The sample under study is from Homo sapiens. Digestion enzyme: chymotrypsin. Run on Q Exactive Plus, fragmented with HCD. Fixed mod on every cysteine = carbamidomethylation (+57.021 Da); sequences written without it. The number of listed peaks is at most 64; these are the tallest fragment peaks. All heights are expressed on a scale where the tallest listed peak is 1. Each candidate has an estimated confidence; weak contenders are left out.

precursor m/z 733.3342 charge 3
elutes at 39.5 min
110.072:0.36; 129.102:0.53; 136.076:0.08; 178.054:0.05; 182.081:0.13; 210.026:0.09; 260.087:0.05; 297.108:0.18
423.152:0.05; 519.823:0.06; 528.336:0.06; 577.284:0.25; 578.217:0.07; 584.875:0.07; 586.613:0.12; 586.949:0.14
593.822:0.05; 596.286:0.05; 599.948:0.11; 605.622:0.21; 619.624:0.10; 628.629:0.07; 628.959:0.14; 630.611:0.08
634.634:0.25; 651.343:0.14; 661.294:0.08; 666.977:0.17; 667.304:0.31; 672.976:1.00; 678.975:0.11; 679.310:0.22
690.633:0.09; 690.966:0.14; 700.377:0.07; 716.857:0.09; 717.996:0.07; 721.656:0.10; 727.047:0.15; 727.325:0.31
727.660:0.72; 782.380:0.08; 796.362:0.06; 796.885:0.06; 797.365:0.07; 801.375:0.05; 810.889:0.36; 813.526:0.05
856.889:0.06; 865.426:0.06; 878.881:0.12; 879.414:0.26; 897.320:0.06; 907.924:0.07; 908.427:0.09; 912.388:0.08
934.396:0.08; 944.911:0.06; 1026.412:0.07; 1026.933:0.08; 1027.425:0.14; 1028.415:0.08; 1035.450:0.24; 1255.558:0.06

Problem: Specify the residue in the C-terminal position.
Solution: Y (tyrosine).

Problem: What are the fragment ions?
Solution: 182.081 = y1; 297.108 = y2; 578.217 = y5; 897.320 = y8; 878.881 = y15^2; 1035.450 = y18^2; 690.633 = y18^3; 593.822 = b10^2; 651.343 = b11^2; 716.857 = b12^2; 782.380 = b13^2; 810.889 = b14^2; 879.414 = b15^2; 907.924 = b16^2; 423.152 = y4-H2O; 934.396 = y16-NH3^2; 1026.933 = y18-NH3^2; 727.325 = prec-H2O^3; 727.660 = prec-NH3^3; 260.087 = internal-GSD; 110.072 = Imm-H; 136.076 = Imm-Y; 690.966 = y18^3 iso1; 908.427 = b16^2 iso1

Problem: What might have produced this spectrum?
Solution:
1. KGQQGQKRFQDMMGHGSDY (prob. 0.99)